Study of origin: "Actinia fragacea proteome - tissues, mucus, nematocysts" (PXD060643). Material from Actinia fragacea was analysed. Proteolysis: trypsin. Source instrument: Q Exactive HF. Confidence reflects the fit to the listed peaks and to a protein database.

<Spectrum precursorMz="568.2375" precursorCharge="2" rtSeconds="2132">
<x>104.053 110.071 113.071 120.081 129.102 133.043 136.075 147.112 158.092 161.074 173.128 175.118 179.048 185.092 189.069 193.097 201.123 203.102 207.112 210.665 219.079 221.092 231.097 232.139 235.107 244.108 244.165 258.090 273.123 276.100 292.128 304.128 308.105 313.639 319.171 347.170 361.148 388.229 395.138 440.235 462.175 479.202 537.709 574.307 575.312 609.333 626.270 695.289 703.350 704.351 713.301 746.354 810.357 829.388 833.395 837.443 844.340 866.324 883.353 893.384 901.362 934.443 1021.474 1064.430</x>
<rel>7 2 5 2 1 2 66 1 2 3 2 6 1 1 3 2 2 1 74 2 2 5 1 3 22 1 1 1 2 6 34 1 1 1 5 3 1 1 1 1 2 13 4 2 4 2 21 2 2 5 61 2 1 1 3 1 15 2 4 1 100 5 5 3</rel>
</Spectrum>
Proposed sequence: AYGMSFC(cam)SGR 0.99
PTMs: carbamidomethylation on C7; Theoretical neutral mass: 1134.4586 Da; Precursor mass error: +1.6 ppm; Explained intensity: 86%; Bond coverage: 9 of 9; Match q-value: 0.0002
What each peak is:
mz,ion
104.053,imm. M
120.081,imm. F
133.043,imm. C(cam)
136.075,imm. Y
158.092,y1-NH3
161.074,int. GM-CO
175.118,y1
189.069,int. GM
193.097,int. YG-CO
207.112,a2
219.079,int. MS
221.092,int. YG
232.139,y2
235.107,b2
258.090,int. GMS-H2O
276.100,int. GMS
292.128,b3
308.105,int. FC(cam)
313.639,y5++
319.171,y3
395.138,int. SFC(cam)
462.175,y4-NH3
479.202,y4
626.270,y5
695.289,y6-H2O
713.301,y6
844.340,y7
883.353,y8-H2O
901.362,y8
1064.430,y9